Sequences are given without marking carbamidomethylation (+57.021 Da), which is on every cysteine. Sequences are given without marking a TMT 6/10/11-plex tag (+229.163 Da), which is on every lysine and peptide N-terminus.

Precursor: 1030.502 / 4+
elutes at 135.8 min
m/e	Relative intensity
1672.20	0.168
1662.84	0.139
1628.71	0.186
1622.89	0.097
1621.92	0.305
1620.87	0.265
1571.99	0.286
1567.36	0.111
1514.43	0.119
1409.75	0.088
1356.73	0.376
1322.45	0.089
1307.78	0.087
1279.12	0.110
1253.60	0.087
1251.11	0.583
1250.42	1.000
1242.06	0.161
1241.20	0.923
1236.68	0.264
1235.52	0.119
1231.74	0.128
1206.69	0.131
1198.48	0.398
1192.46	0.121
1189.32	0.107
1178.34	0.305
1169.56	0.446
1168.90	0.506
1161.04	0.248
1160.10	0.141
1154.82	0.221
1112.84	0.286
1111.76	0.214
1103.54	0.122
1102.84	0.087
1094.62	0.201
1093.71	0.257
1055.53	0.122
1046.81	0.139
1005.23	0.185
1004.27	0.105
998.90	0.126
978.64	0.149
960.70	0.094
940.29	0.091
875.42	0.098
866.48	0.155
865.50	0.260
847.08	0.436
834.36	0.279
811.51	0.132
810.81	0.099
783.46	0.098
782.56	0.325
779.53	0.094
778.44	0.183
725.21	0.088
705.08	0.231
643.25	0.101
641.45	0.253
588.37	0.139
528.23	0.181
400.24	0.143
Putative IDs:
1. DQDSVGEMKDEGEETLNYPDTTIDLSHLQPQR (99%)
Modifications: only the fixed ones
Theoretical neutral mass: 4117.9792 Da
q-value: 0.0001
Source protein: Ribosome quality control complex subunit NEMF (NEMF, O60524)
Taxon: Homo sapiens
Neutral mass: 4117.979 Da
Assigned peaks:
400.24 y3
528.23 y4
588.37 b3
641.45 y5
705.08 y12²⁺ or y18³⁺
725.21 b9²⁺
778.44 y6
779.53 y6 M+1
782.56 b10²⁺
847.08 b11²⁺
865.50 y7
866.48 y7 M+1
875.42 b12²⁺
960.70 b7 or y8-H2O
978.64 y8
1093.71 y9
1094.62 y9 M+1
1111.76 b16²⁺
1168.90 b17²⁺
1178.34 y29³⁺
1206.69 y10
1250.42 b18²⁺
1307.78 y11
1620.87 y14
1621.92 y14 M+1

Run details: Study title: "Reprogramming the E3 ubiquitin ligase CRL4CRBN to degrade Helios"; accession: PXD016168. The sample was obtained from Homo sapiens. Digestion of the proteins employed trypsin. MS instrument: Orbitrap Fusion Lumos | fragmentation: CID. Fragment m/z values are accurate only to about 0.5.